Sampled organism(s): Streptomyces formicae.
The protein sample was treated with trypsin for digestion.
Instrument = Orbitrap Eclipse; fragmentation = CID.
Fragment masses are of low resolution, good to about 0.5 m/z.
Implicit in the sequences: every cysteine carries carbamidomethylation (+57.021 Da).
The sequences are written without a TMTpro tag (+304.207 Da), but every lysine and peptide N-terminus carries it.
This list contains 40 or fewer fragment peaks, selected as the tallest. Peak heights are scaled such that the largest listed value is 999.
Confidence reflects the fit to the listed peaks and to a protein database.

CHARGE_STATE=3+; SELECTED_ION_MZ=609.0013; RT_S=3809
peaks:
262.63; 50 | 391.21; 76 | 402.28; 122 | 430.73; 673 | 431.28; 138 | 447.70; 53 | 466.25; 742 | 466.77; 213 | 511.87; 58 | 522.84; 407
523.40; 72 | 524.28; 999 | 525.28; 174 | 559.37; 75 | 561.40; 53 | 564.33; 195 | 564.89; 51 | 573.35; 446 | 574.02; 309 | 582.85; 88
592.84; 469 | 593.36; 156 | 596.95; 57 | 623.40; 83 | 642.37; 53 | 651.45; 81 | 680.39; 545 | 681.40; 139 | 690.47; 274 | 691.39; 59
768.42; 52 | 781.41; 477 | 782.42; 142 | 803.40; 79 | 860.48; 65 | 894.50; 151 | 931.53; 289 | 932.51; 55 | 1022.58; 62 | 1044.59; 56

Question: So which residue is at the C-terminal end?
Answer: The residue is arginine (R).

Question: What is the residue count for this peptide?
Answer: The peptide has 15 residues.

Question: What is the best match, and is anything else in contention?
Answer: ANAELGALTGVPHDR (prob. 0.99)

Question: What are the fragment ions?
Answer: 524.28 = y4 | 262.63 = y4++ | 623.40 = y5 | 680.39 = y6 | 781.41 = y7 | 391.21 = y7++ | 894.50 = y8 | 447.70 = y8++ | 1022.58 = y10 | 511.87 = y10++ | 561.40 = b3 | 690.47 = b4 | 803.40 = b5 | 402.28 = b5++ | 860.48 = b6 | 430.73 = b6++ | 931.53 = b7 | 466.25 = b7++ | 1044.59 = b8 | 522.84 = b8++ | 573.35 = b9++ | 651.45 = b11++ | 768.42 = b13++ | 559.37 = y11-H2O++ | 564.33 = b9-H2O++ | 592.84 = b10-H2O++ | 642.37 = b11-H2O++ | 525.28 = y4 M+1 | 681.40 = y6 M+1 | 691.39 = b4 M+1 | 782.42 = y7 M+1 | 932.51 = b7 M+1

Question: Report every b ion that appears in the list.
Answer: b3, b4, b5, b6, b7, b8, b9, b11 and b13.